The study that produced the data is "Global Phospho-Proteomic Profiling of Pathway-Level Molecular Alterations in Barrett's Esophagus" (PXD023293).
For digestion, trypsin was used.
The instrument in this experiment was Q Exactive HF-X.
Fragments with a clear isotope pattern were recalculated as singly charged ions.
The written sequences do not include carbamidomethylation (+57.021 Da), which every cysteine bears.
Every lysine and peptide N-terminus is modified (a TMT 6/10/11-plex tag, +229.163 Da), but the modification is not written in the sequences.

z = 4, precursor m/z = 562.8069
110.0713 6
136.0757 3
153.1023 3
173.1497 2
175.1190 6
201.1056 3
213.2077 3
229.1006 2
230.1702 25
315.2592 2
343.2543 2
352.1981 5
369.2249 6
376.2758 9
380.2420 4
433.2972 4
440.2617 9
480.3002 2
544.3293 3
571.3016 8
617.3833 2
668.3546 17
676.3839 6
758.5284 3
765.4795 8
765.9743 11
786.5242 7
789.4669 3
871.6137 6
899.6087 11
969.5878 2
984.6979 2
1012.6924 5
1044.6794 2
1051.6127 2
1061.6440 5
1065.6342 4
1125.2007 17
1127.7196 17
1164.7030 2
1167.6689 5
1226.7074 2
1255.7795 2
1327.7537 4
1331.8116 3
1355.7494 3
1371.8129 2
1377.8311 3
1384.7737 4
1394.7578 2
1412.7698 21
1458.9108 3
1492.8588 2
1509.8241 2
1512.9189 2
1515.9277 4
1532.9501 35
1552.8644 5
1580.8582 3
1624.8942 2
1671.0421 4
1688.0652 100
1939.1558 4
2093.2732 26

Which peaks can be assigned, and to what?
y1 175.1190 | cleaved tag 230.1702 | a1 315.2592 | b1 343.2543 | y3-17 352.1981 | y3 369.2249 | y4 440.2617 | y5 571.3016 | y6 668.3546 | b9 1167.6689 | a11 1327.7537 | b11 1355.7494 | a12 1384.7737 | b12-18 1394.7578 | b12 1412.7698 | b13 1509.8241 | a14 1552.8644 | b14 1580.8582

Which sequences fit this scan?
{"IVAERPGTNSTGPAPMAPPR": "very high, 99%"}